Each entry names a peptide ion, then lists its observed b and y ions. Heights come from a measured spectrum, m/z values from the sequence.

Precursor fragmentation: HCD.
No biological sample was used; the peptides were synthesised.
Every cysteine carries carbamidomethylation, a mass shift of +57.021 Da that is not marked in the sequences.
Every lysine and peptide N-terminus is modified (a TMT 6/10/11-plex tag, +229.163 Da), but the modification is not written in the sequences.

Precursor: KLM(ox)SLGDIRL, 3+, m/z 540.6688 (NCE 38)
mass_to_charge:132.102 | i:12 | assignment:y1
mass_to_charge:288.203 | i:535 | assignment:y2
mass_to_charge:294.218 | i:151 | assignment:b1++
mass_to_charge:350.760 | i:58 | assignment:b2++
mass_to_charge:401.287 | i:1000 | assignment:y3
mass_to_charge:424.277 | i:23 | assignment:b3++
mass_to_charge:467.793 | i:23 | assignment:b4++
mass_to_charge:524.335 | i:23 | assignment:b5++
mass_to_charge:552.846 | i:12 | assignment:b6++
mass_to_charge:573.336 | i:23 | assignment:y5
mass_to_charge:587.428 | i:35 | assignment:b1
mass_to_charge:610.360 | i:372 | assignment:b7++
mass_to_charge:666.902 | i:23 | assignment:b8++
mass_to_charge:686.420 | i:23 | assignment:y6
mass_to_charge:773.452 | i:23 | assignment:y7

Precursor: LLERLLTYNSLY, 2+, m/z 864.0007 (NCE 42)
mass_to_charge:182.081 | i:265 | assignment:y1
mass_to_charge:295.165 | i:132 | assignment:y2
mass_to_charge:343.254 | i:618 | assignment:b1
mass_to_charge:456.338 | i:412 | assignment:b2
mass_to_charge:484.329 | i:147 | assignment:b6++
mass_to_charge:534.853 | i:221 | assignment:b7++
mass_to_charge:585.381 | i:515 | assignment:b3
mass_to_charge:616.384 | i:338 | assignment:b8++
mass_to_charge:673.406 | i:1000 | assignment:b9++
mass_to_charge:716.922 | i:338 | assignment:b10++
mass_to_charge:741.482 | i:147 | assignment:b4
mass_to_charge:854.566 | i:103 | assignment:b5
mass_to_charge:967.650 | i:132 | assignment:b6
mass_to_charge:1068.698 | i:191 | assignment:b7
mass_to_charge:1142.620 | i:221 | assignment:y9
mass_to_charge:1231.761 | i:162 | assignment:b8
mass_to_charge:1345.804 | i:206 | assignment:b9
mass_to_charge:1384.747 | i:162 | assignment:y11
mass_to_charge:1432.836 | i:147 | assignment:b10

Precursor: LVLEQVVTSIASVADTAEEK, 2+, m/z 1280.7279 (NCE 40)
mass_to_charge:343.254 | i:980 | assignment:b1
mass_to_charge:376.276 | i:530 | assignment:y1
mass_to_charge:442.323 | i:960 | assignment:b2
mass_to_charge:505.318 | i:250 | assignment:y2
mass_to_charge:555.407 | i:400 | assignment:b3
mass_to_charge:634.361 | i:200 | assignment:y3
mass_to_charge:684.449 | i:740 | assignment:b4
mass_to_charge:705.398 | i:170 | assignment:y4
mass_to_charge:806.446 | i:470 | assignment:y5
mass_to_charge:812.508 | i:1000 | assignment:b5
mass_to_charge:911.576 | i:710 | assignment:b6
mass_to_charge:921.473 | i:130 | assignment:y6
mass_to_charge:992.510 | i:300 | assignment:y7
mass_to_charge:1010.645 | i:290 | assignment:b7
mass_to_charge:1111.692 | i:120 | assignment:b8
mass_to_charge:1178.610 | i:200 | assignment:y9
mass_to_charge:1198.724 | i:70 | assignment:b9
mass_to_charge:1249.647 | i:180 | assignment:y10
mass_to_charge:1449.763 | i:110 | assignment:y12
mass_to_charge:1550.811 | i:150 | assignment:y13
mass_to_charge:1649.880 | i:120 | assignment:y14

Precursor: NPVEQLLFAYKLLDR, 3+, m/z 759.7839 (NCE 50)
mass_to_charge:175.119 | i:500 | assignment:y1
mass_to_charge:290.146 | i:50 | assignment:y2
mass_to_charge:344.213 | i:1000 | assignment:b1
mass_to_charge:403.230 | i:40 | assignment:y3
mass_to_charge:441.266 | i:210 | assignment:b2
mass_to_charge:516.314 | i:60 | assignment:y4
mass_to_charge:540.334 | i:320 | assignment:b3
mass_to_charge:669.377 | i:420 | assignment:b4
mass_to_charge:797.435 | i:330 | assignment:b5
mass_to_charge:873.572 | i:20 | assignment:y5
mass_to_charge:910.520 | i:80 | assignment:b6
mass_to_charge:1023.604 | i:20 | assignment:b7
mass_to_charge:1036.635 | i:20 | assignment:y6
mass_to_charge:1107.672 | i:40 | assignment:y7
mass_to_charge:1254.741 | i:40 | assignment:y8
mass_to_charge:1367.825 | i:30 | assignment:y9

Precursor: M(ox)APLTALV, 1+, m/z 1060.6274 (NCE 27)
mass_to_charge:377.206 | i:410 | assignment:b1
mass_to_charge:403.255 | i:20 | assignment:y4
mass_to_charge:448.243 | i:1000 | assignment:b2
mass_to_charge:545.295 | i:50 | assignment:b3
mass_to_charge:613.392 | i:370 | assignment:y6
mass_to_charge:658.380 | i:390 | assignment:b4
mass_to_charge:684.429 | i:210 | assignment:y7
mass_to_charge:759.427 | i:470 | assignment:b5
mass_to_charge:830.464 | i:820 | assignment:b6
mass_to_charge:943.548 | i:980 | assignment:b7

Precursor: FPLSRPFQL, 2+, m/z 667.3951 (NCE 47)
mass_to_charge:132.102 | i:70 | assignment:y1
mass_to_charge:260.160 | i:140 | assignment:y2
mass_to_charge:377.239 | i:1000 | assignment:b1
mass_to_charge:407.229 | i:40 | assignment:y3
mass_to_charge:415.758 | i:30 | assignment:b5++
mass_to_charge:474.291 | i:120 | assignment:b2
mass_to_charge:504.282 | i:140 | assignment:y4
mass_to_charge:587.375 | i:260 | assignment:b3
mass_to_charge:660.383 | i:20 | assignment:y5
mass_to_charge:674.407 | i:120 | assignment:b4
mass_to_charge:747.415 | i:50 | assignment:y6
mass_to_charge:860.499 | i:20 | assignment:y7
mass_to_charge:957.552 | i:140 | assignment:y8

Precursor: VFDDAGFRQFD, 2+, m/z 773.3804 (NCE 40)
mass_to_charge:134.045 | i:90 | assignment:y1
mass_to_charge:281.113 | i:90 | assignment:y2
mass_to_charge:329.239 | i:770 | assignment:b1
mass_to_charge:409.172 | i:50 | assignment:y3
mass_to_charge:476.307 | i:220 | assignment:b2
mass_to_charge:565.273 | i:80 | assignment:y4
mass_to_charge:569.298 | i:230 | assignment:b8++
mass_to_charge:591.334 | i:540 | assignment:b3
mass_to_charge:633.327 | i:50 | assignment:b9++
mass_to_charge:706.361 | i:750 | assignment:b4
mass_to_charge:706.862 | i:20 | assignment:b10++
mass_to_charge:712.341 | i:30 | assignment:y5
mass_to_charge:769.363 | i:80 | assignment:y6
mass_to_charge:777.398 | i:190 | assignment:b5
mass_to_charge:834.419 | i:490 | assignment:b6
mass_to_charge:840.400 | i:1000 | assignment:y7
mass_to_charge:955.427 | i:410 | assignment:y8
mass_to_charge:981.488 | i:110 | assignment:b7
mass_to_charge:1070.454 | i:80 | assignment:y9
mass_to_charge:1137.589 | i:10 | assignment:b8
mass_to_charge:1217.522 | i:130 | assignment:y10

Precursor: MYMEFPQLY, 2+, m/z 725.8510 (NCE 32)
mass_to_charge:182.081 | i:60 | assignment:y1
mass_to_charge:295.165 | i:80 | assignment:y2
mass_to_charge:361.211 | i:40 | assignment:b1
mass_to_charge:520.277 | i:80 | assignment:y4
mass_to_charge:524.274 | i:80 | assignment:b2
mass_to_charge:655.315 | i:100 | assignment:b3
mass_to_charge:667.345 | i:10 | assignment:y5
mass_to_charge:784.357 | i:750 | assignment:b4
mass_to_charge:931.426 | i:1000 | assignment:b5
mass_to_charge:1028.478 | i:20 | assignment:b6
mass_to_charge:1156.537 | i:240 | assignment:b7

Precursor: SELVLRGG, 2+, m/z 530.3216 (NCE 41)
mass_to_charge:133.061 | i:70 | assignment:y2
mass_to_charge:289.162 | i:70 | assignment:y3
mass_to_charge:317.202 | i:70 | assignment:b1
mass_to_charge:402.246 | i:70 | assignment:y4
mass_to_charge:446.245 | i:500 | assignment:b2
mass_to_charge:464.295 | i:100 | assignment:b6++
mass_to_charge:492.806 | i:10 | assignment:b7++
mass_to_charge:501.314 | i:70 | assignment:y5
mass_to_charge:559.329 | i:1000 | assignment:b3
mass_to_charge:614.398 | i:260 | assignment:y6
mass_to_charge:658.397 | i:820 | assignment:b4
mass_to_charge:743.441 | i:110 | assignment:y7
mass_to_charge:771.481 | i:160 | assignment:b5

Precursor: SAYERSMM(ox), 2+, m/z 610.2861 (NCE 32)
mass_to_charge:166.053 | i:480 | assignment:y1
mass_to_charge:297.094 | i:120 | assignment:y2
mass_to_charge:317.202 | i:140 | assignment:b1
mass_to_charge:384.126 | i:40 | assignment:y3
mass_to_charge:388.239 | i:130 | assignment:b2
mass_to_charge:418.727 | i:460 | assignment:b5++
mass_to_charge:462.243 | i:290 | assignment:b6++
mass_to_charge:527.763 | i:1000 | assignment:b7++
mass_to_charge:540.227 | i:100 | assignment:y4
mass_to_charge:551.303 | i:270 | assignment:b3
mass_to_charge:669.269 | i:20 | assignment:y5
mass_to_charge:680.345 | i:370 | assignment:b4
mass_to_charge:832.333 | i:60 | assignment:y6
mass_to_charge:903.370 | i:90 | assignment:y7
mass_to_charge:1054.519 | i:40 | assignment:b7